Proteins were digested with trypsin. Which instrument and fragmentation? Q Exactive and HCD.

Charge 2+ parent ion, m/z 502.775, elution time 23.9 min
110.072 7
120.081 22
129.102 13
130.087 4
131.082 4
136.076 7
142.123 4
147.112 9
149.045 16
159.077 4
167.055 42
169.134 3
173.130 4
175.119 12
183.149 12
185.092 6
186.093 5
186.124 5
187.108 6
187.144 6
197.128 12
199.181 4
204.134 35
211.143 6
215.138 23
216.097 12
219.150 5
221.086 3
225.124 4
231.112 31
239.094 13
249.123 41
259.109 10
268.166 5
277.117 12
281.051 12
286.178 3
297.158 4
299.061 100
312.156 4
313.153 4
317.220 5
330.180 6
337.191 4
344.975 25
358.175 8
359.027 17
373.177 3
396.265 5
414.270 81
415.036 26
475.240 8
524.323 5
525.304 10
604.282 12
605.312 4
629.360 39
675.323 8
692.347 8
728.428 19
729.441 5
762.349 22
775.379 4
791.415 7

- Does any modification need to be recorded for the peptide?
  None.

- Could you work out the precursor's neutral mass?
  Take the m/z, subtract 1.00728, multiply what remains by 2, and you get 1003.535 Da.

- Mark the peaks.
  147.112 y1
204.134 y2
317.220 y3
414.270 y4
629.360 y6
728.428 y7
277.117 b2
129.102 y1-H2O
130.087 y1-NH3
186.124 y2-H2O
187.108 y2-NH3
525.304 y5-NH3
259.109 b2-H2O
358.175 b3-H2O
249.123 a2
268.166 internal PIG
313.153 internal SQP
120.081 imm. F

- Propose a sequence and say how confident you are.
  1. EFVSQPIGK (prob. 0.99)